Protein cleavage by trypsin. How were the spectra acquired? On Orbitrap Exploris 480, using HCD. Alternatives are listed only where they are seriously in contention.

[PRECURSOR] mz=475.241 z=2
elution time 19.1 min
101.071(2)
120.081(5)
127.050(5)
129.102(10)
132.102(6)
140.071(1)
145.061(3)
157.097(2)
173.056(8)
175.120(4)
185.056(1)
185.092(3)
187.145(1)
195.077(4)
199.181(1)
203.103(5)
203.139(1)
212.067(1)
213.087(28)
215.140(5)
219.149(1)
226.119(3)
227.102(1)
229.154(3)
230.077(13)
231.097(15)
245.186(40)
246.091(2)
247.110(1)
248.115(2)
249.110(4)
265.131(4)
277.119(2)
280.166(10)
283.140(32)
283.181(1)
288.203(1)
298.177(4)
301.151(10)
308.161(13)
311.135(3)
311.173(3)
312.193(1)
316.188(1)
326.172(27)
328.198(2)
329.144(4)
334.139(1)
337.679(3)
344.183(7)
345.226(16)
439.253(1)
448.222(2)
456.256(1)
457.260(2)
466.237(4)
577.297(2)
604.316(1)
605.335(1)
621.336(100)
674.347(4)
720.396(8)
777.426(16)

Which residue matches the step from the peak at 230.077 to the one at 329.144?
The gap amounts to 99.067; the matching residue is valine (V) at residue mass 99.068.

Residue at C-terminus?
Arginine, i.e. R.

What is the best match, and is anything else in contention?
GDGVFEGIR - 99%

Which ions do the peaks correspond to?
621.336: y(5) | 777.426: y(7) | 345.226: y(3) | 230.077: b(3) | 129.102: int. GV-CO | 301.151: a(4) | 720.396: y(6) | 173.056: b(2) | 120.081: imm(F) | 175.120: y(1) | 466.237: p-H2O²⁺ | 329.144: b(4) | 311.173: y(5)²⁺ | 145.061: a(2) | 311.135: b(4)-H2O | 157.097: int. GV | 328.198: y(3)-NH3 | 277.119: int. FE | 604.316: y(5)-NH3 | 334.139: int. FEG | 456.256: y(4)-H2O | 288.203: y(2) | 212.067: b(3)-H2O

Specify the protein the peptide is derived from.
Branched-chain-amino-acid aminotransferase (ilvE, A0A1M4XCN5, Desulfofundulus australicus), residues 29 to 37 (not unique: other genes encoding it, 2).

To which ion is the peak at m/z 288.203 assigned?
Ion y(2) is the peak at m/z 288.203: the last 2 residues (IR), charge 1+.

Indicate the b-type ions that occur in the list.
b2, b3 and b4.